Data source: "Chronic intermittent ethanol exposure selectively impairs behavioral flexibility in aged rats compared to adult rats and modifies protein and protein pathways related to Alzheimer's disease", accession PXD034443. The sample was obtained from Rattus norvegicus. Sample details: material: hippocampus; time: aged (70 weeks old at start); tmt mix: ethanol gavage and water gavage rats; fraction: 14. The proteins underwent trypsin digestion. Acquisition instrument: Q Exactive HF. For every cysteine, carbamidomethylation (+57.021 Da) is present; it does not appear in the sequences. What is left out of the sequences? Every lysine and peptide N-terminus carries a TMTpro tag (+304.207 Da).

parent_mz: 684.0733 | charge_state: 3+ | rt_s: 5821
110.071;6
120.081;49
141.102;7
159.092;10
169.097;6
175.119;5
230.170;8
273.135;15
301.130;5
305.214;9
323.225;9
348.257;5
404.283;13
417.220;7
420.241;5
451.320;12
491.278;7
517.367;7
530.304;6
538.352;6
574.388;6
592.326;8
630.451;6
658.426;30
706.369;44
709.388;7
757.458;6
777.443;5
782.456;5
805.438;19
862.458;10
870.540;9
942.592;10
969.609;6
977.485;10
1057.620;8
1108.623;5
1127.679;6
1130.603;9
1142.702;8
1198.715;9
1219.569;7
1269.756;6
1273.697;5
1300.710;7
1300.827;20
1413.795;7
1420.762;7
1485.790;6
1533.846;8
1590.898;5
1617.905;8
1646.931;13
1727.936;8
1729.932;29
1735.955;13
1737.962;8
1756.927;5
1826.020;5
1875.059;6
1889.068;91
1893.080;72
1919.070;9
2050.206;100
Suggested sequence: VLLFTDDVALVSK with a sodium ion in place of a proton (+21.982 Da); the site is not settled
Certainty: 90%
Alternatives: -
Protein match: Vacuolar protein sorting 13 homolog C (Vps13c, A0A8I5ZMR7)
Location: 3033-3045
Taxon: Rattus norvegicus
Assignments: {"2050.206": "precursor", "120.081": "Imm-F", "1646.931": "y_12", "404.283": "b_1", "451.320": "y_1", "305.214": "tag ion", "1130.603": "b_7", "1533.846": "y_11", "1057.620": "y_7", "1300.710": "b_9", "517.367": "b_2", "1420.762": "y_10", "1413.795": "b_10", "538.352": "y_2", "630.451": "b_3", "1273.697": "y_9"}